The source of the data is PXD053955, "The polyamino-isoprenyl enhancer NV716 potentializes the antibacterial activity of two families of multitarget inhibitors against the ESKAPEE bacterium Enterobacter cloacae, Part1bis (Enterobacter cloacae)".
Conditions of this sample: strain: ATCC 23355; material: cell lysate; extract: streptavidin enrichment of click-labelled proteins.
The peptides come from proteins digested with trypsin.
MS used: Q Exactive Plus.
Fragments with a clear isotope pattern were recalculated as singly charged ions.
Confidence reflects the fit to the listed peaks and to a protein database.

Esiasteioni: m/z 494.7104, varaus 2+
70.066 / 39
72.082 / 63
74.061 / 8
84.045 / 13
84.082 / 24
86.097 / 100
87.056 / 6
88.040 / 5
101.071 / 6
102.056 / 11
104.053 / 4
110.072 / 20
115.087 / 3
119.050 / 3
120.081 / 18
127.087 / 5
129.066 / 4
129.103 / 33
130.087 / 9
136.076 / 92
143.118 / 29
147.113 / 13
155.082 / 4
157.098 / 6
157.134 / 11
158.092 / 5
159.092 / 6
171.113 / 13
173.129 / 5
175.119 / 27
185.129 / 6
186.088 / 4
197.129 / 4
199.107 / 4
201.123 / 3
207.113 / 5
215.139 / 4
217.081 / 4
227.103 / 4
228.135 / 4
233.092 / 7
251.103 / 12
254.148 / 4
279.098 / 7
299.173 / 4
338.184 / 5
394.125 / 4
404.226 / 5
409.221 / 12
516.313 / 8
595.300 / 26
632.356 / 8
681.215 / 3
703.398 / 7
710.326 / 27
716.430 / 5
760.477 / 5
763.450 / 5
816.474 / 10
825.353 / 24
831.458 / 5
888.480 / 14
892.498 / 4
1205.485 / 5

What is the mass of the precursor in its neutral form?
987.406 Da, i.e. (m/z − 1.00728) × 2.

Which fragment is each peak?
175.119 = y1 +R; 338.184 = y2 +Y; 409.221 = y3 +A; 595.300 = y4 +W; 710.326 = y5 +D; 825.353 = y6 +D; 279.098 = b2 +YD; 394.125 = b3 +D; 158.092 = y1-NH3; 251.103 = a2; 88.040 = imm D; 136.076 = imm Y; 159.092 = imm W

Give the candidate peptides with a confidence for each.
1. YDDWAYR | 99%

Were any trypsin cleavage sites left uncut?
The peptide contains none.

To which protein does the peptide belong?
GNAT family N-acetyltransferase (HWQ14_11980, A0A7H8UEX3), residues 157 to 163.